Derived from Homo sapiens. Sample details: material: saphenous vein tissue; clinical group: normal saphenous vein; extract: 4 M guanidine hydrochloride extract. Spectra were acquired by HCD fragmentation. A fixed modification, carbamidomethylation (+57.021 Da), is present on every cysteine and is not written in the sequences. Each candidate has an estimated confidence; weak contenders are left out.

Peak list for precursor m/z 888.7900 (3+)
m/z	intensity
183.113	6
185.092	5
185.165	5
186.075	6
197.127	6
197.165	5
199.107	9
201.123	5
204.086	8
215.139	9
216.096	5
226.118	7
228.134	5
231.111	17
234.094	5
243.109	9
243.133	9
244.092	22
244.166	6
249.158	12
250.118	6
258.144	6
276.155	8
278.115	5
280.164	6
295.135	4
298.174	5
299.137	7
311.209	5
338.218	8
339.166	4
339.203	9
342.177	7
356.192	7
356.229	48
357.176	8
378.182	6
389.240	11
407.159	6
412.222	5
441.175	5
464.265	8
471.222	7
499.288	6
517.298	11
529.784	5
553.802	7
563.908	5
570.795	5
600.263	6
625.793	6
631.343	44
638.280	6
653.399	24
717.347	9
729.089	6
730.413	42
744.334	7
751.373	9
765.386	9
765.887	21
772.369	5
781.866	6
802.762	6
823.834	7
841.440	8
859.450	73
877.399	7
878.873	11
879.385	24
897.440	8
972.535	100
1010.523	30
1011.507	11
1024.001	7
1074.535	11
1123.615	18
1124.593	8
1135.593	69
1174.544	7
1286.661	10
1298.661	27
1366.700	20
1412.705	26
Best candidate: KNIPTVNENLENYYLEVNQLEK - very strong
PTMs: none | Mass error: +1.5 ppm | Share of listed intensity explained: 72% | Backbone bonds with an ion: 14 of 21 | Protein: Lumican (LUM, P51884) | Location: 267-288 | Protein's organism: Homo sapiens | Precursor neutral mass: 2663.348 Da | Stretches of unproven order: K1-I3, P4-V6, N7-N9, E21-K22
Ions assigned: 183.113 is int. TV-H2O; 199.107 is int. PT; 201.123 is int. TV; 215.139 is int. LE-CO; 216.096 is int. NE-CO; 226.118 is b2-NH3; 228.134 is int. NI; 243.109 is int. NQ; 243.133 is int. LE; 244.092 is int. NE; 250.118 is int. NY-CO; 258.144 is y2-H2O; 276.155 is y2; 278.115 is int. NY; 280.164 is int. PTV-H2O; 298.174 is int. PTV; 338.218 is b3-H2O; 339.166 is int. ENL-H2O; 339.203 is b3-NH3; 342.177 is int. VNQ; 356.192 is int. NQL; 356.229 is b3; 357.176 is int. ENL; 389.240 is y3; 407.159 is int. ENY; 412.222 is int. PTVN; 441.175 is int. NYY; 471.222 is int. NENL; 499.288 is y4-H2O; 517.298 is y4; 553.802 is b10-NH3 2+; 631.343 is y5; 653.399 is b6; 730.413 is y6; 765.386 is b13 2+; 841.440 is y7-H2O; 859.450 is y7; 972.535 is y8; 1010.523 is b9; 1074.535 is b18 2+; 1123.615 is b10; 1135.593 is y9; 1298.661 is y10; 1366.700 is b12; 1412.705 is y11